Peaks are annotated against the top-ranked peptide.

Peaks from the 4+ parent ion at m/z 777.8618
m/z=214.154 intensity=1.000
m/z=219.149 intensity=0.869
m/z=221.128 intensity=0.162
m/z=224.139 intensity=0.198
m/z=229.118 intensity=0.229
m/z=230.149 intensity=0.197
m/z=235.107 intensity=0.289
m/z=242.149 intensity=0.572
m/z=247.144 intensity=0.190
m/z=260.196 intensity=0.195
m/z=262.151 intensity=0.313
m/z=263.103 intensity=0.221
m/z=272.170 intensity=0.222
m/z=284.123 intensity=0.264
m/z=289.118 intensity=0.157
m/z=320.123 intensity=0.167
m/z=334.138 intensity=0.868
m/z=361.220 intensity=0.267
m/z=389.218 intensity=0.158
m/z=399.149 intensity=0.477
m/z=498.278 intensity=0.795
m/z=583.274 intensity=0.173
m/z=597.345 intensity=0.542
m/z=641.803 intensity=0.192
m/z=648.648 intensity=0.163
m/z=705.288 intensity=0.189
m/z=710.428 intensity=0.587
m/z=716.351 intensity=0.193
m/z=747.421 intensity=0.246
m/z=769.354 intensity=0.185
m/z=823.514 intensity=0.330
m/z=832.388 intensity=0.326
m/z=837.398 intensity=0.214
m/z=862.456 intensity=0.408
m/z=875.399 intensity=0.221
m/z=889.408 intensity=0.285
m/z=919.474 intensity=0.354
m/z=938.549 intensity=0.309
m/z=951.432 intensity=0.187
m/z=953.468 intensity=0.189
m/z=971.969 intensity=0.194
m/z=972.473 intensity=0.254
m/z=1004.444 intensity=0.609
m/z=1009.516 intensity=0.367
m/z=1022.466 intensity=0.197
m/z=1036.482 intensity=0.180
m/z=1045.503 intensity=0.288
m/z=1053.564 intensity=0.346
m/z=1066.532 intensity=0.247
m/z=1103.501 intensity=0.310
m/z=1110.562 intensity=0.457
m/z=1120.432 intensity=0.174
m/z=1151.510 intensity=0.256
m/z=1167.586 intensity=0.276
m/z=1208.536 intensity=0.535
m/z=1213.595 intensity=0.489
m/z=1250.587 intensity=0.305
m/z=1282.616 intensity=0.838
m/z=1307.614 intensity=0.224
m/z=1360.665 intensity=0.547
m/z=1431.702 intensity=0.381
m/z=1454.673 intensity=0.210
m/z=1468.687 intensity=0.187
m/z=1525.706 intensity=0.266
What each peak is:
260.196  y2+ +LK
747.421  y6+
862.456  y7+ +D
1009.516  y8+ +F
1110.562  y9+ +T
1282.616  y10+ +D[Carbamidomethyl]
641.803  y10++
1468.687  y11+ +W
1525.706  y12+ +G
334.138  b3+ +GEF
1022.466  b9+
1208.536  b11+ +DA
1004.444  b9-H2O+
320.123  internal GDF
Suggested sequence: GEFVGDFRNDAIDFGWD[Carbamidomethyl]TFDEETKLK
Estimated confidence: 30%
Alternative assignments: GEFVGDFRNDAIDFGWDTFD[Carbamidomethyl]EETKLK 10%; something else 60%
The site of the modification is ambiguous.
Neutral mass: 3107.418 Da

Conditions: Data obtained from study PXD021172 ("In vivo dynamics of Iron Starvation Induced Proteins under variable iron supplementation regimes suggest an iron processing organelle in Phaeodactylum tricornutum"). Source organism: Phaeodactylum tricornutum. Experimental condition: material: cells. Proteins were cut into peptides with trypsin. Measured on Q Exactive Plus.